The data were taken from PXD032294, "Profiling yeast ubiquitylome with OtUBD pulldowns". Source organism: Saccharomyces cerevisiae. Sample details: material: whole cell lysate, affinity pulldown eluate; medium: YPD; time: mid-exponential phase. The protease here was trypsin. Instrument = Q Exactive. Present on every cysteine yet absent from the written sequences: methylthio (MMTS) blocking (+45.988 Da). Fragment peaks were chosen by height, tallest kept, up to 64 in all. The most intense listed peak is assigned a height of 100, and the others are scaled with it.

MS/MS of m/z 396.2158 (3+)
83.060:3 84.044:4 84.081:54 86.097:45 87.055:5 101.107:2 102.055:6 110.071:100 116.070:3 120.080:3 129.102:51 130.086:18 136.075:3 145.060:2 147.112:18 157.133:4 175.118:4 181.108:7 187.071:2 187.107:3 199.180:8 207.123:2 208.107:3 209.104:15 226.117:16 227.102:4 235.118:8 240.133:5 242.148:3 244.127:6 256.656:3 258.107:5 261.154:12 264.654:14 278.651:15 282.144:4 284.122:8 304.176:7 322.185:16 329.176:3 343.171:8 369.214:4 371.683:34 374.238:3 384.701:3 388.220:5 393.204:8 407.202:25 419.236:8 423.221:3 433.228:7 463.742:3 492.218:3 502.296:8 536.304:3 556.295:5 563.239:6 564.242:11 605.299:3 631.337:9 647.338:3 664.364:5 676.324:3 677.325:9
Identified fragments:
147.112 y(1)
261.154 y(2)
374.238 y(3)
502.296 y(5)
631.337 y(6)
384.701 y(7)(2+)
433.228 y(8)(2+)
209.104 b(2)
322.185 b(3)
419.236 b(4)
556.295 b(5)
278.651 b(5)(2+)
343.171 b(6)(2+)
371.683 b(7)(2+)
407.202 b(8)(2+)
463.742 b(9)(2+)
129.102 y(1)-H2O
130.086 y(1)-NH3
244.127 y(2)-NH3
304.176 b(3)-H2O
181.108 a(2)
187.071 int(EG)
207.123 int(PH-CO)
235.118 int(PH)
242.148 int(GAL)
258.107 int(EGA)
492.218 int(PHEGA)
605.299 int(PHEGAL)
84.044 imm. E-H2O
84.081 imm. K-NH3
86.097 imm. L/I
87.055 imm. N
101.107 imm. K
102.055 imm. E
110.071 imm. H
Likeliest peptide: HAIPHEGALNK
Estimated probability: 0.99
Not ruled out: none close
Mods: none | Chemical formula: C52H83N17O15 | Calculated monoisotopic mass: 1185.6255 Da | Matched intensity: 77% | Bond coverage: 9 of 10 | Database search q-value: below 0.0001 | From protein: Flavin carrier protein 1 (FLC1, Q08967) | Protein positions: 599-609 | Organism: Saccharomyces cerevisiae | Neutral mass: 1185.626 Da